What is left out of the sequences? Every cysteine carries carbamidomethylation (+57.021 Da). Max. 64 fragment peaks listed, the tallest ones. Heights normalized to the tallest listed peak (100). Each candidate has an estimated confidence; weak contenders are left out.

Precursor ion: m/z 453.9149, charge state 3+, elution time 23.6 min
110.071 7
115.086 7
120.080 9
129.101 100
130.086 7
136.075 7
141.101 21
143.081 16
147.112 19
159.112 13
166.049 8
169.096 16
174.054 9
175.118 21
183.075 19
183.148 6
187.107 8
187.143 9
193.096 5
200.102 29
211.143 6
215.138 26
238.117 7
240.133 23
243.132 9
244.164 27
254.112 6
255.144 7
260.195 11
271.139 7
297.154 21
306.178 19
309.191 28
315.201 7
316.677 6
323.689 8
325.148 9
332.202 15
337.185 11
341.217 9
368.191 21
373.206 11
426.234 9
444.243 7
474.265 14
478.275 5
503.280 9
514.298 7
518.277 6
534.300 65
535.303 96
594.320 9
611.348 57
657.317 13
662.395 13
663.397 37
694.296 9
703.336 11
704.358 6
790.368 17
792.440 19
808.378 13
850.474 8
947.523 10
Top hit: AQAAAPAS[Dehydrated]VPAQAPK
Conf.: 0.85
PTMs: dehydration on S8; Precursor mass error: -5.7 ppm; Neutral mass: 1358.723 Da; Order taken from the database: A1-Q2, A7-V9, A11-Q12
Ion assignments:
110.071 7 "?"
115.086 7 "?"
120.080 9 "?"
129.101 100 "y(1)-H2O+"
130.086 7 "y(1)-NH3+"
136.075 7 "?"
141.101 21 "?"
143.081 16 "?"
147.112 19 "y(1)+"
159.112 13 "?"
166.049 8 "?"
169.096 16 "?"
174.054 9 "?"
175.118 21 "?"
183.075 19 "b(2)-NH3+"
183.148 6 "?"
187.107 8 "?"
187.143 9 "?"
193.096 5 "?"
200.102 29 "b(2)+"
211.143 6 "?"
215.138 26 "?"
238.117 7 "int(PAS[Dehydrated])"
240.133 23 "int(AAP)"
243.132 9 "?"
244.164 27 "y(2)+"
254.112 6 "b(3)-NH3+"
255.144 7 "?"
260.195 11 "?"
271.139 7 "b(3)+"
297.154 21 "int(PAQ)"
306.178 19 "y(6)++"
309.191 28 "?"
315.201 7 "y(3)+"
316.677 6 "?"
323.689 8 "?"
325.148 9 "b(4)-NH3+"
332.202 15 "?"
337.185 11 "int(PAS[Dehydrated]V)"
341.217 9 "?"
368.191 21 "int(PAQA)"
373.206 11 "?"
426.234 9 "y(4)-NH3+"
444.243 7 "?"
474.265 14 "y(10)++"
478.275 5 "?"
503.280 9 "?"
514.298 7 "y(5)+"
518.277 6 "?"
534.300 65 "?"
535.303 96 "?"
594.320 9 "y(6)-NH3+"
611.348 57 "y(6)+"
657.317 13 "?"
662.395 13 "?"
663.397 37 "?"
694.296 9 "?"
703.336 11 "?"
704.358 6 "?"
790.368 17 "?"
792.440 19 "?"
808.378 13 "?"
850.474 8 "y(9)+"
947.523 10 "y(10)+"

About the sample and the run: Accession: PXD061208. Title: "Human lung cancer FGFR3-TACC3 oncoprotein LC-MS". The sample material stems from Homo sapiens. Sample conditions: strain: A549; material: cell lysate immunoprecipitate; extract: anti-FLAG immunoprecipitation. The peptides result from digestion with trypsin. The fragmentation method was HCD, and the measurements were made on Orbitrap Exploris 480.